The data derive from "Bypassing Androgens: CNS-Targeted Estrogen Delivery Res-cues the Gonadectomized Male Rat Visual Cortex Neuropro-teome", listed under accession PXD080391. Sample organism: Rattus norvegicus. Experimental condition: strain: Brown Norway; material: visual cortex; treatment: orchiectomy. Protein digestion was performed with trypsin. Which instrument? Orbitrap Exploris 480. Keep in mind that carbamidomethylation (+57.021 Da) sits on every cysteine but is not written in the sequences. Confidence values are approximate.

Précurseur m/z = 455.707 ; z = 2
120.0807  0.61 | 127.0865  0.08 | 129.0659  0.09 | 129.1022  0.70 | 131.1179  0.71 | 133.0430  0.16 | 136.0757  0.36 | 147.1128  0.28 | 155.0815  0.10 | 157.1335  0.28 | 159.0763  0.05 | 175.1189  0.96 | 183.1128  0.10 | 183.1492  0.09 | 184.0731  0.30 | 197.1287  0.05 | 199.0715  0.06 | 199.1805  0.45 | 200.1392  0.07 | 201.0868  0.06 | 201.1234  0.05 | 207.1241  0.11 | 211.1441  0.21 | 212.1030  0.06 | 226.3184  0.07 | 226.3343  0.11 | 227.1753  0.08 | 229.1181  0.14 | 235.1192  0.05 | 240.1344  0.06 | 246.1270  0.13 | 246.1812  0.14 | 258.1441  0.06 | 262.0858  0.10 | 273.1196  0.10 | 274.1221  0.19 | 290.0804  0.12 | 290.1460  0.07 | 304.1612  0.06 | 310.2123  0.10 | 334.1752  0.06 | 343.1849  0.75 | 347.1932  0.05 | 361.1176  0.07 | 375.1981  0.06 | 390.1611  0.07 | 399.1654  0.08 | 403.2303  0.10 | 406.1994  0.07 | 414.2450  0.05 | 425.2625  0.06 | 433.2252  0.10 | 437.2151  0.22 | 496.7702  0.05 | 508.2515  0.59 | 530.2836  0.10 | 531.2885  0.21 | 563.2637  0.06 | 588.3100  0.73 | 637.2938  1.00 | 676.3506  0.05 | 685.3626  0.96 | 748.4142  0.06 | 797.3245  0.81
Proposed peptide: LCEAFDR [near certain]
Modified residues: only the fixed ones | Calculated mass: 909.4015 Da | Intensity explained: 36% | Cleavages seen: 6 of 6 | Organism: Rattus norvegicus | Measured neutral mass: 909.399 Da | Stretches of unproven order: none
Peak annotations:
m/z 637.2938: y5
m/z 175.1189: y1
m/z 797.3245: y6
m/z 120.0807: imm F
m/z 508.2515: y4
m/z 437.2151: y3
m/z 274.1221: b2
m/z 133.0430: imm C(cam)
m/z 246.1270: a2
m/z 273.1196: y2-NH3
m/z 399.1654: y6(2+)
m/z 361.1176: internal CEA
m/z 290.1460: y2
m/z 390.1611: y6-H2O(2+)
Probable second peptide in the scan: IIPGGVAER [z=2] - b2 227.1753, y2 304.1612, y3 375.1981, y5 531.2885, y6 588.3100, y7 685.3626